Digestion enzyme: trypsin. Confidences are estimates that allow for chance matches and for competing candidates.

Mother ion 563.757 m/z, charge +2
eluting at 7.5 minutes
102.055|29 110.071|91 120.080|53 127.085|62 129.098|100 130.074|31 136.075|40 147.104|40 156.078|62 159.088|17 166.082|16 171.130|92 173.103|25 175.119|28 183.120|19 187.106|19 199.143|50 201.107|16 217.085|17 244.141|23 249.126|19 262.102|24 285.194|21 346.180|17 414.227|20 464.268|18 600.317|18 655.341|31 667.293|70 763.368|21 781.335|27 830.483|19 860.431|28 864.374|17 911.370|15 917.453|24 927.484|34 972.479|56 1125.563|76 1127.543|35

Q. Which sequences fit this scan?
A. VVM(ox)NPNNWH
Confidence: 99%
Also possible: none

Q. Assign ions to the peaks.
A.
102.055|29 [n/a] 110.071|91 [Imm-H] 120.080|53 [n/a] 127.085|62 [n/a] 129.098|100 [n/a] 130.074|31 [n/a] 136.075|40 [n/a] 147.104|40 [n/a] 156.078|62 [y1] 159.088|17 [n/a] 166.082|16 [n/a] 171.130|92 [n/a] 173.103|25 [n/a] 175.119|28 [n/a] 183.120|19 [n/a] 187.106|19 [n/a] 199.143|50 [b2] 201.107|16 [n/a] 217.085|17 [n/a] 244.141|23 [n/a] 249.126|19 [n/a] 262.102|24 [n/a] 285.194|21 [n/a] 346.180|17 [b3] 414.227|20 [n/a] 464.268|18 [n/a] 600.317|18 [n/a] 655.341|31 [n/a] 667.293|70 [y5] 763.368|21 [n/a] 781.335|27 [y6] 830.483|19 [n/a] 860.431|28 [n/a] 864.374|17 [y7-CH4SO] 911.370|15 [n/a] 917.453|24 [n/a] 927.484|34 [n/a] 972.479|56 [n/a] 1125.563|76 [n/a] 1127.543|35 [n/a]

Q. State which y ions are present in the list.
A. y1, y5 and y6.

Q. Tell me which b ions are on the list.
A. b2 and b3.